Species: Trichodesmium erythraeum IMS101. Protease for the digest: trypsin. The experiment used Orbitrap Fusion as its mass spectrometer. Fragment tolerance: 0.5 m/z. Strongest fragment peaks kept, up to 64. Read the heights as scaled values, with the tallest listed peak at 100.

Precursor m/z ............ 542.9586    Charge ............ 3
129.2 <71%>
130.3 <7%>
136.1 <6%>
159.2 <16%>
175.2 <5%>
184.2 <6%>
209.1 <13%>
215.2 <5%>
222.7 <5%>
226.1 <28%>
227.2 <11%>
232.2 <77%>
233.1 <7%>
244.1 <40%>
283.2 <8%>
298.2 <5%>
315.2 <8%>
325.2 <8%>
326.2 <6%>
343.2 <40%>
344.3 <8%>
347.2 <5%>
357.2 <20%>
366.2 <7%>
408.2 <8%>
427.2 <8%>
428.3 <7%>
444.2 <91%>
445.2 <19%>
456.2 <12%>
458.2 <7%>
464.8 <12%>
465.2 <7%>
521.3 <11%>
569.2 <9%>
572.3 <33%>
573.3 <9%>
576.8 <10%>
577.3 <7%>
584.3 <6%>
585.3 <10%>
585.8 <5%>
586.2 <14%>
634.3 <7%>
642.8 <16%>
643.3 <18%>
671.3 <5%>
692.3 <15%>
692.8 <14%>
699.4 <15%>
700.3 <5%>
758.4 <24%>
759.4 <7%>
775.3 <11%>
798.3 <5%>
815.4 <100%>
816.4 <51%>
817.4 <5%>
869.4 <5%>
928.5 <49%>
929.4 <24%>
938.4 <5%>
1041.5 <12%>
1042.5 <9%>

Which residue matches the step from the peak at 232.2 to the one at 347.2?
Observed difference: 115.0. Matching residue: aspartate (D). Residue mass: 115.0.

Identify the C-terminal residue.
Arginine [R].

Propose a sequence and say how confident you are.
DKVDQIIGWKPDGR (99%)

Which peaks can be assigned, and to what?
175.2	y(1)
232.2	y(2)
347.2	y(3)
444.2	y(4)
222.7	y(4)^2
572.3	y(5)
758.4	y(6)
815.4	y(7)
408.2	y(7)^2
928.5	y(8)
464.8	y(8)^2
1041.5	y(9)
521.3	y(9)^2
585.3	y(10)^2
643.3	y(11)^2
692.3	y(12)^2
244.1	b(2)
343.2	b(3)
458.2	b(4)
586.2	b(5)
699.4	b(6)
869.4	b(8)
215.2	y(2)-17
427.2	y(4)-17
226.1	b(2)-18
325.2	b(3)-18
569.2	b(5)-17
315.2	a(3)
671.3	a(6)
576.8	y(10)-17^2 or y(10)-18^2
159.2	imm. W
445.2	y(4) M+1
573.3	y(5) M+1
700.3	b(6) M+1
759.4	y(6) M+1
816.4	y(7) M+1
929.4	y(8) M+1
1042.5	y(9) M+1

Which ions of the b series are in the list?
b2, b3, b4, b5, b6 and b8.